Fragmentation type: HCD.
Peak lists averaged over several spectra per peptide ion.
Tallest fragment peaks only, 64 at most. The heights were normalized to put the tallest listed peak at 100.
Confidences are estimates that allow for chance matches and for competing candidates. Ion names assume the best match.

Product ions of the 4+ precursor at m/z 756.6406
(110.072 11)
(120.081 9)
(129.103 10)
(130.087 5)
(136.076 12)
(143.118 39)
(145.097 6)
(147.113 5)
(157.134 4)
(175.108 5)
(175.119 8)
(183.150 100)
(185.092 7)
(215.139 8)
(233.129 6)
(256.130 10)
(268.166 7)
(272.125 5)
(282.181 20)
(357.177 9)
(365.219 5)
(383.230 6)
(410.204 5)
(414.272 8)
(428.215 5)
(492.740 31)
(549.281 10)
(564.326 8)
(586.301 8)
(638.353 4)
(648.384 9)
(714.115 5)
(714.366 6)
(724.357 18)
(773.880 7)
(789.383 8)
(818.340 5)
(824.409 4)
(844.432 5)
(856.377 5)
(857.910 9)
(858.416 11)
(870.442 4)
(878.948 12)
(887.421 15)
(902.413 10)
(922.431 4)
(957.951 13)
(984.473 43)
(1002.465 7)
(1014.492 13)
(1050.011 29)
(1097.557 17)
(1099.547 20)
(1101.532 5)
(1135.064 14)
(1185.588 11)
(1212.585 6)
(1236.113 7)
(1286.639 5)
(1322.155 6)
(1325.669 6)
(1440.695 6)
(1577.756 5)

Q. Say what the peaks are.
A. 984.473 = y7, 143.118 = a2, 492.740 = y7++, 1050.011 = y17++, 1099.547 = y18++, 282.181 = int. PIA, 724.357 = y5, 1097.557 = y8, 887.421 = y6, 1135.064 = y19++, 957.951 = y15++, 1014.492 = y16++, 136.076 = Y immonium, 1185.588 = y20++, 858.416 = y13++ isotope, 110.072 = H immonium, 549.281 = y8++, 129.103 = y1-H2O, 857.910 = y13++, 120.081 = F immonium, 564.326 = y4, 789.383 = y12++, 1236.113 = y21++, 268.166 = b3, 1440.695 = y11, 1322.155 = y23++, 383.230 = int. PIAT, 714.366 = y25++++ isotope, 1212.585 = y9, 1325.669 = y10, 1577.756 = y12, 147.113 = y1, 130.087 = y1-NH3, 1286.639 = y22++, 714.115 = y25++++, 824.409 = y21+++, 922.431 = y14++

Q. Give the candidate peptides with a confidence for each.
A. GIPIATTTAVALAEHHDLDLPYC[Carbamidomethyl]FNRK
Chance of being right: 0.99